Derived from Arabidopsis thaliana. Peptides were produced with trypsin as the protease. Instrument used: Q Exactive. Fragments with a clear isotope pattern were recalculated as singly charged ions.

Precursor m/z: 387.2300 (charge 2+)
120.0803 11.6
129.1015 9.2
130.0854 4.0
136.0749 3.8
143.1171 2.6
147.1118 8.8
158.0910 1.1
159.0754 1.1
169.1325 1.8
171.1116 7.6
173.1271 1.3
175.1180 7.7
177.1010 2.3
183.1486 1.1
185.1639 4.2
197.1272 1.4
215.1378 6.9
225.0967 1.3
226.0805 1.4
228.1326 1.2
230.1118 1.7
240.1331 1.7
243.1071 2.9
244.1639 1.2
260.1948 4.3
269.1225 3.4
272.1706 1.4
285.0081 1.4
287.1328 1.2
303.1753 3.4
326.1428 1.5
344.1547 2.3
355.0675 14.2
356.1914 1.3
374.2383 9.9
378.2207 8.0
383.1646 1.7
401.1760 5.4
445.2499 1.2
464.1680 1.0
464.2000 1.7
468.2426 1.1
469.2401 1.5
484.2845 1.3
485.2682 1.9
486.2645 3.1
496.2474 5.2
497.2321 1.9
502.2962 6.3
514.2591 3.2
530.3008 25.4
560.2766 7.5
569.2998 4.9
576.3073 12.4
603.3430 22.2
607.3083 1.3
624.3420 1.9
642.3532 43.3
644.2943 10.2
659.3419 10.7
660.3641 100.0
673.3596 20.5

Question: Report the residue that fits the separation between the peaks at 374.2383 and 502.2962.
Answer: The residue mass of glutamine (Q) is 128.0586, which matches the gap of 128.0579.

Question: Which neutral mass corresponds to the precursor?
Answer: 772.445 Da, i.e. (m/z − 1.00728) × 2.

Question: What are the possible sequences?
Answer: IGTQNLK
Est. probability: 90%
Other candidates: LGTQNLK [10%]

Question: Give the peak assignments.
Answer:
| m/z | ion |
|---|---|
| 147.1118 | y1 |
| 260.1948 | y2 |
| 374.2383 | y3 |
| 502.2962 | y4 |
| 603.3430 | y5 |
| 660.3641 | y6 |
| 171.1116 | b2 |
| 514.2591 | b5 |
| 129.1015 | y1-H2O |
| 130.0854 | y1-NH3 |
| 484.2845 | y4-H2O |
| 485.2682 | y4-NH3 |
| 642.3532 | y6-H2O |
| 496.2474 | b5-H2O |
| 497.2321 | b5-NH3 |
| 143.1171 | a2 |
| 244.1639 | a3 |
| 486.2645 | a5 |
| 378.2207 | p-H2O++ |
| 159.0754 | int GT |
| 228.1326 | int NL |
| 230.1118 | int TQ |
| 243.1071 | int QN |
| 269.1225 | int GTQ-H2O |
| 287.1328 | int GTQ |
| 326.1428 | int TQN-H2O |
| 344.1547 | int TQN |
| 356.1914 | int QNL |
| 401.1760 | int GTQN |

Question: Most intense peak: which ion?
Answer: The ion at m/z 660.3641 is y6, corresponding to the last 6 residues (GTQNLK), charge 1+.

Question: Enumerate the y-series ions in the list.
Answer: y1, y2, y3, y4, y5 and y6.